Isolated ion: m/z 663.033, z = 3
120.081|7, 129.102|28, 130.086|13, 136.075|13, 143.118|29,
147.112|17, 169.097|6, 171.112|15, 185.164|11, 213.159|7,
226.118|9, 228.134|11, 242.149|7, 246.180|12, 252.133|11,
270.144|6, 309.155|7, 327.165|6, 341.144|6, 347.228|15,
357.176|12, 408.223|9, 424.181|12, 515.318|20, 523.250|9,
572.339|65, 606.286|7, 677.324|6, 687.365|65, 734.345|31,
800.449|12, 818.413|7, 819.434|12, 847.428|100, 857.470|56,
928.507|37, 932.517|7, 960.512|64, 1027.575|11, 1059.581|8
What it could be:
#1 KAQYDAGLIVAGIN(deam)GPATVK | 0.99
PTMs: deamidation on N14; Formula: C89H147N23O28; Share of listed intensity explained: 93%; Bond coverage: 14 of 19; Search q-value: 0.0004; Organism: Kuenenia stuttgartiensis; Neutral mass: 1986.077 Da
Peak annotations:
120.081|7 = ?, 129.102|28 = y1-H2O, 130.086|13 = y1-NH3, 136.075|13 = imm Y, 143.118|29 = int(GL-CO),
147.112|17 = y1, 169.097|6 = int(PA), 171.112|15 = int(GL), 185.164|11 = int(IV-CO), 213.159|7 = int(IV),
226.118|9 = int(GPA), 228.134|11 = int(VAG), 242.149|7 = int(AGL), 246.180|12 = y2, 252.133|11 = int(PAT-H2O),
270.144|6 = int(PAT), 309.155|7 = ?, 327.165|6 = int(GPAT), 341.144|6 = int(N(deam)GPA), 347.228|15 = y3,
357.176|12 = int(DAGL), 408.223|9 = ?, 424.181|12 = ?, 515.318|20 = y5, 523.250|9 = ?,
572.339|65 = y6, 606.286|7 = b5, 677.324|6 = b6, 687.365|65 = y7, 734.345|31 = b7,
800.449|12 = y8, 818.413|7 = ?, 819.434|12 = a8, 847.428|100 = b8, 857.470|56 = y9,
928.507|37 = y10, 932.517|7 = a9, 960.512|64 = b9, 1027.575|11 = y11, 1059.581|8 = b10

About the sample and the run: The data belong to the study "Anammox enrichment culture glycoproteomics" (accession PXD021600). Organisms in this study: Candidatus Kuenenia stuttgartensis and Candidatus Brocadia sapporoensis. Bead-beating lysis, TCA precipitation, reduction/alkylation, trypsin digestion, HLB desalting, optional ZIC glycopeptide enrichment or in-gel digestion; nanoLC C18 on Q Exactive Plus, DDA top10 (MS2 17K or 140K resolution). Recorded for this sample: material: enrichment culture biomass. Proteins were proteolysed with trypsin. Frag. method: HCD.